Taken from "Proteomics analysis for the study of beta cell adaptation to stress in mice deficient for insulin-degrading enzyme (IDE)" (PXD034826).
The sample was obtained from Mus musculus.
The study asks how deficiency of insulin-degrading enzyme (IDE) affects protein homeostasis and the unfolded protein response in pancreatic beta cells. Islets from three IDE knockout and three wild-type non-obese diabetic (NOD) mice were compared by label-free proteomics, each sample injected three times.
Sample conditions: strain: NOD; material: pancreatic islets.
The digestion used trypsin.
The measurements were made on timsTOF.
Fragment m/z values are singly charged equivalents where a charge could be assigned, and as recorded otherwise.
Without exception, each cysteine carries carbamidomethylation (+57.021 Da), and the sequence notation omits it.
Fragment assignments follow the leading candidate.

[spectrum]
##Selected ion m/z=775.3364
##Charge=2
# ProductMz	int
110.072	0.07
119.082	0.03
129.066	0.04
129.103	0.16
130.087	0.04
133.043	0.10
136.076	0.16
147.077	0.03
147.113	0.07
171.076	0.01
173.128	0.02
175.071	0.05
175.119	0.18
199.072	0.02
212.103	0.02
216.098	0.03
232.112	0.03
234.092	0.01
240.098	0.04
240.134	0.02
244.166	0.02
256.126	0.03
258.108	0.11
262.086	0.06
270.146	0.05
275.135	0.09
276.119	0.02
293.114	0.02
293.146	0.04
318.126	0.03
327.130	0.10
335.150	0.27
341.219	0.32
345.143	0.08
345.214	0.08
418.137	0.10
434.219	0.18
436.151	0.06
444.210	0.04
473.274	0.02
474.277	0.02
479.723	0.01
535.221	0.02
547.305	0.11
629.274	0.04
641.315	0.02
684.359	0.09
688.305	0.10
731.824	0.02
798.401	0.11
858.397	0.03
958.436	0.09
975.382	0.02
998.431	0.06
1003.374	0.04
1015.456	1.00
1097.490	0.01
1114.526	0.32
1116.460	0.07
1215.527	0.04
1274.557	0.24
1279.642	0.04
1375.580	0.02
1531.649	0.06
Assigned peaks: 110.07 [imm. H], 133.04 [imm. C(cam)], 147.08 [a2], 175.07 [b2], 175.12 [y1], 234.09 [TC-CO internal], 258.11 [b3-H2O], 262.09 [TC internal], 276.12 [b3], 318.13 [y2-NH3], 335.15 [y2], 418.14 [b4-H2O], 434.22 [y3], 436.15 [b4], 479.72 [y7++], 535.22 [b5], 547.31 [y4], 629.27 [y10-NH3++], 684.36 [y5], 688.31 [y11++], 731.82 [y12++], 798.40 [y6], 958.44 [y7], 975.38 [a9], 998.43 [y8-NH3], 1003.37 [b9], 1015.46 [y8], 1097.49 [y9-NH3], 1114.53 [y9], 1116.46 [b10], 1215.53 [b11], 1274.56 [y10]
Ranking:
#1 SSTCVGCNHLVCR (confident, 99%)
PTMs: only the fixed ones; Monoisotopic mass: 1548.6596 Da; Backbone bonds with an ion: 12 of 12; Source protein: Synaptotagmin-like protein 4 (Sytl4, Q9R0Q1); Residues: 77-89; Observed mass: 1548.658 Da; Residues the ladder does not order: none